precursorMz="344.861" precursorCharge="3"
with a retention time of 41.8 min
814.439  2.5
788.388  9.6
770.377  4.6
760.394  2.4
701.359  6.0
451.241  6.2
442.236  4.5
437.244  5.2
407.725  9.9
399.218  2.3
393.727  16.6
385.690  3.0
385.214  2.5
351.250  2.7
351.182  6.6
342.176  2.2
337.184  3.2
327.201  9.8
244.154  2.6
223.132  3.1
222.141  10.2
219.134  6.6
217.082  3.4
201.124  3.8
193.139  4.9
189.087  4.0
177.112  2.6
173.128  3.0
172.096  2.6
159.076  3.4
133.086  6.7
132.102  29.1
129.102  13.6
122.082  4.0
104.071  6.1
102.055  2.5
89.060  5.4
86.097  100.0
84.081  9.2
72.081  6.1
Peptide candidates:
1) KERESALSL (good, 90%)
Modifications: none; Chemical formula: C43H77N13O16; Monoisotopic mass: 1031.5611 Da; Backbone bonds with an ion: 3 of 8; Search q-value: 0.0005; Neutral mass: 1031.561 Da; Order not fixed by the main ion series: K1-A6
Labelled peaks:
814.439  2.5 = b7
788.388  9.6 = ?
770.377  4.6 = ?
760.394  2.4 = ?
701.359  6.0 = b6
451.241  6.2 = b8(2+)
442.236  4.5 = b8-H2O(2+)
437.244  5.2 = ?
407.725  9.9 = b7(2+)
399.218  2.3 = ?
393.727  16.6 = ?
385.690  3.0 = ?
385.214  2.5 = ?
351.250  2.7 = ?
351.182  6.6 = b6(2+)
342.176  2.2 = b6-H2O(2+)
337.184  3.2 = ?
327.201  9.8 = ?
244.154  2.6 = ?
223.132  3.1 = ?
222.141  10.2 = ?
219.134  6.6 = y2
217.082  3.4 = int ES
201.124  3.8 = y2-H2O
193.139  4.9 = ?
189.087  4.0 = int ES-CO
177.112  2.6 = ?
173.128  3.0 = ?
172.096  2.6 = ?
159.076  3.4 = int SA
133.086  6.7 = ?
132.102  29.1 = y1
129.102  13.6 = ?
122.082  4.0 = ?
104.071  6.1 = ?
102.055  2.5 = imm(E)
89.060  5.4 = ?
86.097  100.0 = imm(L/I)
84.081  9.2 = imm(K-NH3)
72.081  6.1 = ?

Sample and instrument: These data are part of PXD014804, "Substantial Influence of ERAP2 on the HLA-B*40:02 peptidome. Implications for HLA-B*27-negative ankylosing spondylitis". The sample under study is from Homo sapiens. Sample conditions: strain: HMy2.C1R transfected with HLA-B*40:02; material: B lymphoblastoid cells; extract: HLA class I-bound peptides (W6/32 immunoaffinity, acid elution). Protease treatment was omitted before the peptides were measured. The mass spectrometer used was Q Exactive, with HCD as the fragmentation method.